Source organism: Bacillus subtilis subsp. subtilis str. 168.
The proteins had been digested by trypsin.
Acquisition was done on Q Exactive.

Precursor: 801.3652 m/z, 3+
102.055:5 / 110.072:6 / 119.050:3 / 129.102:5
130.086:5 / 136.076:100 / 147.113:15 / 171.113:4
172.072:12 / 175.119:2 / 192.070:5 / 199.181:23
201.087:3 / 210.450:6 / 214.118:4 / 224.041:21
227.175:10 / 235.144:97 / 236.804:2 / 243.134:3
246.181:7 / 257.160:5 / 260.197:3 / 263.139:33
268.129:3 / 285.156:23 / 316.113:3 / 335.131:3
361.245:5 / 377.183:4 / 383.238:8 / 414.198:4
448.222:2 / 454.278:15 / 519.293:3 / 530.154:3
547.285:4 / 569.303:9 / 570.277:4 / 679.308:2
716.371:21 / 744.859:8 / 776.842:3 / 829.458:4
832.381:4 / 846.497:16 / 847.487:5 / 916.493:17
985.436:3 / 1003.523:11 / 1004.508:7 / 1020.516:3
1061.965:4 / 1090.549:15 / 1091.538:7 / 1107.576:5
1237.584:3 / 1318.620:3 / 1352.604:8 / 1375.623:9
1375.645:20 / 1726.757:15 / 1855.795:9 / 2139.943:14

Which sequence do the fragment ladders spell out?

The neutral mass of the precursor (m/z 801.3652, 3+) is 2401.074 Da.

The y-ion series, read from the C-terminus, with a start of 19.018 (water plus a proton):
y1 147.113: +128.095 = K
y2 246.181: +99.068 = V
y3 383.238: +137.057 = H
y4 454.278: +71.040 = A
y5 569.303: +115.025 = D
y6 716.371: +147.068 = F
y7 829.458: +113.087 = L/I
y8 916.493: +87.035 = S
y9 1003.523: +87.030 = S
y10 1090.549: +87.026 = S
y11 1237.584: +147.035 = M(+15.99)
y12 1352.604: +115.020 = D
y? 1726.757: +374.153 = an open gap
y? 1855.795: +129.038 = E
y? 2139.943: +284.148 = possibly Q + R
Remaining mass between the last y ion and MH+: 262.14 = possibly V + Y

b fragments, read from the N-terminus, starting with one proton (1.007):
b2 263.139: +262.132 = possibly V + Y
b3 377.183: +114.044 = N
b5 547.285: +170.102 = possibly A + V, or G + L/I

That gives <gap 262.132>N<gap 170.102>E<gap 374.153>DM(ox)SSSLFDAHVK; these steps do not settle the rest. L stands for leucine or isoleucine, which have the same mass.

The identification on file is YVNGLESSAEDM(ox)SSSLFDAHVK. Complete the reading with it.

Gap 262.132 -> YV (262.132)
Gap 170.102 -> GL (170.106)
Gap 374.153 -> SSAE (374.144)
The whole peptide comes to 2401.074 Da, against 2401.074 measured.

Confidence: secure
Matched peaks: y1 at 147.113, y2 at 246.181, y3 at 383.238, y4 at 454.278, y5 at 569.303, y5++ at 285.156, y6 at 716.371, y7 at 829.458, y8 at 916.493, y9 at 1003.523, y10 at 1090.549, y11 at 1237.584, y12 at 1352.604, y14++ at 776.842, y16 at 1726.757, y17 at 1855.795, y20 at 2139.943, b2 at 263.139, b3 at 377.183, b5 at 547.285, y1-H2O at 129.102, y1-NH3 at 130.086, y20-NH3++ at 1061.965, b8-H2O at 832.381, a2 at 235.144, a5 at 519.293, internal GL at 171.113, internal NG at 172.072, internal AE at 201.087, internal VN at 214.118, internal LE at 243.134, internal AED at 316.113, internal NGLE at 414.198, E immonium at 102.055, H immonium at 110.072, Y immonium at 136.076